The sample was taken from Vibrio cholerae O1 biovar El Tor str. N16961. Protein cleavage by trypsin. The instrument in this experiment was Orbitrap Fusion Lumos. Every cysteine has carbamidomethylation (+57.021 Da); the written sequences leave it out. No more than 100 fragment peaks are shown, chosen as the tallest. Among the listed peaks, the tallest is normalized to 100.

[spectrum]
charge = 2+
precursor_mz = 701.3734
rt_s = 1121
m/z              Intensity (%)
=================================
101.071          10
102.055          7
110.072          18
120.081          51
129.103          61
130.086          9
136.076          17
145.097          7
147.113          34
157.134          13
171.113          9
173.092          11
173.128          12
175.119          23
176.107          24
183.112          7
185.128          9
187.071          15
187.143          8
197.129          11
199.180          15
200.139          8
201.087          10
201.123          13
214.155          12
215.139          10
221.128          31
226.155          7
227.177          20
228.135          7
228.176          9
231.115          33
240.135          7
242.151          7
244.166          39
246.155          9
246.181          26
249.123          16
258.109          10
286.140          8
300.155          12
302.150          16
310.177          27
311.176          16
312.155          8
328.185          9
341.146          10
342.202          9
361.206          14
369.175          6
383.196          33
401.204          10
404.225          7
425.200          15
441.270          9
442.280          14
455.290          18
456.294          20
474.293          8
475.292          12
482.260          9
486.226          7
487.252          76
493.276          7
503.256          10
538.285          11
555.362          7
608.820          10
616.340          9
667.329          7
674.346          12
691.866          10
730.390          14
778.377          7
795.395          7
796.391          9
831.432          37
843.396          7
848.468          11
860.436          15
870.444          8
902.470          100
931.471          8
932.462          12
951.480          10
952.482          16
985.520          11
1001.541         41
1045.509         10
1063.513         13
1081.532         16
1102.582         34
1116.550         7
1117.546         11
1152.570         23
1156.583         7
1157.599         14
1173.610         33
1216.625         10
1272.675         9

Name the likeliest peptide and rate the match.
ADLTVATNLQEAR, secure

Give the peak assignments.
y8 902.470, y9 1001.541, y7 831.432, y10 1102.582, b4-H2O 383.196, y1 175.119, b2 187.071, y6 730.390, b3 300.155, y4 503.256, imm Q 101.071, b4 401.204, y5 616.340, y2 246.155, b5-H2O 482.260, imm E 102.055, b11 1156.583, y4-NH3 486.226
Looks chimeric with: FTAEGVQEIDYK (2+), giving y1 147.113, b2 249.123, y2 310.177, y3 425.200, y4 538.285, y5 667.329, y8 951.480